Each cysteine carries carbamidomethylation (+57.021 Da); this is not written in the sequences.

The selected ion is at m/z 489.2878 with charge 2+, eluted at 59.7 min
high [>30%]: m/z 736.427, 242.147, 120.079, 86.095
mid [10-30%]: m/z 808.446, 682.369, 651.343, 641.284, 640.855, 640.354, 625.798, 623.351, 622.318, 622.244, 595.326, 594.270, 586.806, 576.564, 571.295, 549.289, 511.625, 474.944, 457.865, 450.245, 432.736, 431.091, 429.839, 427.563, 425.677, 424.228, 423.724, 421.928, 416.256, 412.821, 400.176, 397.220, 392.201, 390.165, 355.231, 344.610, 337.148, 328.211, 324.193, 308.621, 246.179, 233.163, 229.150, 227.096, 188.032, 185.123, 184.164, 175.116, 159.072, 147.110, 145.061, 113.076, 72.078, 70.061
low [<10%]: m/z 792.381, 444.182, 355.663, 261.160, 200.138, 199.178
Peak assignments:
y(1) 147.110
y(5) 623.351
y(6) 736.427
y(7)(2+) 432.736
b(2) 242.147
b(3) 355.231
y(7)-NH3(2+) 424.228
imm(L/I) 86.095
imm(F) 120.079
Matches:
  IQLFESIK [moderate, 75%]

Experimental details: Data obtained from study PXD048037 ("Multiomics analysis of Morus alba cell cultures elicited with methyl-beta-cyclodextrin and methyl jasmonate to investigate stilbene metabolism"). Sample origin: Morus alba. The sample: material: suspension culture cells; extract: total protein, phenol extraction, tryptic digest; time: 24 h. For digestion, trypsin was used. The mass spectrometer used was 6550 iFunnel Q-TOF LC/MS, with CID as the fragmentation method.